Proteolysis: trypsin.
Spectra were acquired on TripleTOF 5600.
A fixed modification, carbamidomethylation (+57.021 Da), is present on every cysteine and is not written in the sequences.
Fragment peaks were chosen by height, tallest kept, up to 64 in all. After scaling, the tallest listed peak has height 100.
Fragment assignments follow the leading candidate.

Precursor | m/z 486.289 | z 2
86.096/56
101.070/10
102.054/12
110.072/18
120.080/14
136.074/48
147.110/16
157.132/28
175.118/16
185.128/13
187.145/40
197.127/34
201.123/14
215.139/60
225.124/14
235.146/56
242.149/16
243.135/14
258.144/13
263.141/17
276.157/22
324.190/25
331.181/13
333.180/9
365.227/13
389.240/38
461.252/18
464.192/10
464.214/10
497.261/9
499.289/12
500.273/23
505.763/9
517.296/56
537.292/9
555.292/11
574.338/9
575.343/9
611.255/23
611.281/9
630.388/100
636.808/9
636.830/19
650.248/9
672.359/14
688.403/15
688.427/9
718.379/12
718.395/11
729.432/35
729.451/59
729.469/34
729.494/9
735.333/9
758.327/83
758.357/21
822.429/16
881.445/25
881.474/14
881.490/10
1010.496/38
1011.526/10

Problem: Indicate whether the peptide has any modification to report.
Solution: Modifications to report: none.

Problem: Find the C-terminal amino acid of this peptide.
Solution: Residue: lysine (K).

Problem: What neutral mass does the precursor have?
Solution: 970.563 Da; that is (m/z − 1.00728) times 2.

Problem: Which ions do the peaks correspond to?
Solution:
y(1) +K 147.110
y(2) +E 276.157
y(3) +L 389.240
y(4) +Q 517.296
y(5) +L 630.388
y(6) +V 729.451
y(6)++ 365.227
b(2) +EI 243.135
y(2)-H2O 258.144
y(4)-H2O 499.289
y(4)-NH3 500.273
b(2)-H2O 225.124
b(3)-H2O 324.190
a(1) 102.054
a(2) 215.139
imm. L/I 86.096
imm. Q 101.070

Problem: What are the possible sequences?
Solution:
1. EIVLQLEK [firm]

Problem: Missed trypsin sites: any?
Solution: No, none.